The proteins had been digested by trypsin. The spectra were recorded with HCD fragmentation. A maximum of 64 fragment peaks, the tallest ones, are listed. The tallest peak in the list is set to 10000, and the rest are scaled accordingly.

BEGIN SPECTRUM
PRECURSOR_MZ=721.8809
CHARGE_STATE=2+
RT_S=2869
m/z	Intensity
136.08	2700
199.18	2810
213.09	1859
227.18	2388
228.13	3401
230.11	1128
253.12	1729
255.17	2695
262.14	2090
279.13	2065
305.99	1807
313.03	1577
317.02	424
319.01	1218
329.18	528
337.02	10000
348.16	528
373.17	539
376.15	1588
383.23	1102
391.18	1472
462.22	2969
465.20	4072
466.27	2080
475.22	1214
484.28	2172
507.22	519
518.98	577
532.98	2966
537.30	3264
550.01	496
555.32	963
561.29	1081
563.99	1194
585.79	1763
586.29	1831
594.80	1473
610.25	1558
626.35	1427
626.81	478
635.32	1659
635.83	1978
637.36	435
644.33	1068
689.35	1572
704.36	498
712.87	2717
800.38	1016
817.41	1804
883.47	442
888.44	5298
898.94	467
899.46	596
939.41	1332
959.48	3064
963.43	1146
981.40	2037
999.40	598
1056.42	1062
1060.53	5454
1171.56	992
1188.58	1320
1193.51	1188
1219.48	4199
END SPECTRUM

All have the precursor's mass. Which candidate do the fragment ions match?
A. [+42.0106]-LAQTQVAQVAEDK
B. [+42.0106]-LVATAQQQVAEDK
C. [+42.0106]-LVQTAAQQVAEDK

Candidate C. Matched b and y ions by option: 6 for A, 11 for B and 17 for C.

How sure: 0.99
Ion assignments: 227.18 (a2) | 228.13 (internal-VQ) | 230.11 (internal-QT) | 255.17 (b2) | 262.14 (y2) | 329.18 (internal-VQT) | 373.17 (y3-H2O) | 383.23 (b3) | 391.18 (y3) | 462.22 (y4) | 466.27 (b4-H2O) | 484.28 (b4) | 537.30 (b5-H2O) | 555.32 (b5) | 561.29 (y5) | 585.79 (y11-H2O++) | 586.29 (y11-H2O++ 13C) | 594.80 (y11++) | 626.35 (b6) | 635.32 (y12-H2O++) | 635.83 (y12-H2O++ 13C) | 644.33 (y12++) | 689.35 (y6) | 712.87 (p-H2O++) | 800.38 (y7-NH3) | 817.41 (y7) | 888.44 (y8) | 959.48 (y9) | 1060.53 (y10) | 1171.56 (y11-NH3) | 1188.58 (y11)